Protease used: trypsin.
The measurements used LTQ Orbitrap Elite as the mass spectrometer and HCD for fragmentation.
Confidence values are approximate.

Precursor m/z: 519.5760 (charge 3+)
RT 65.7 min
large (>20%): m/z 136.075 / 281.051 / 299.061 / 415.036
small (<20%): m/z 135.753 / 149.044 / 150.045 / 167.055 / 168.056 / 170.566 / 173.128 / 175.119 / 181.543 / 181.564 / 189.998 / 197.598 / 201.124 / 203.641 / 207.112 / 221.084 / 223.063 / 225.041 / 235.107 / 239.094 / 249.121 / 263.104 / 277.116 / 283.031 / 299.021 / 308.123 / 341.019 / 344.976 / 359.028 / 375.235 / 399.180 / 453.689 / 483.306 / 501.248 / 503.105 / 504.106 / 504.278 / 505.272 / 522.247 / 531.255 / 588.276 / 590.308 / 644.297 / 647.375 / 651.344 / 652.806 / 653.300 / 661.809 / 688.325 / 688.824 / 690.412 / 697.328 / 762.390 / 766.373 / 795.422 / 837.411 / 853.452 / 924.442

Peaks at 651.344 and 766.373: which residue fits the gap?
The distance between the peaks is 115.029, which fits the residue mass of aspartate (D), 115.027.

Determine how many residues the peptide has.
It contains 13 residues.

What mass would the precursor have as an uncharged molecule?
Take the m/z, subtract 1.00728, multiply what remains by 3, and you get 1555.706 Da.

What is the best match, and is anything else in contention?
1) YAFNHSADFETVR, probability 0.99

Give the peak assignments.
| m/z | ion |
|---|---|
| 136.075 | Y immonium |
| 661.809 | y11 2+ |
| 697.328 | y12 2+ |
| 207.112 | a2 |
| 235.107 | b2 |
| 653.300 | y11-NH3 2+ |
| 531.255 | y9 2+ |
| 504.278 | y4 |
| 375.235 | y3 |
| 924.442 | y8 |
| 651.344 | y5 |
| 688.824 | y12-H2O 2+ isotope |
| 766.373 | y6 |
| 588.276 | y10 2+ |
| 652.806 | y11-H2O 2+ |
| 837.411 | y7 |
| 175.119 | y1 |
| 522.247 | y9-H2O 2+ |
| 688.325 | y12-H2O 2+ |
| 399.180 | int FNH |
| 453.689 | b8 2+ |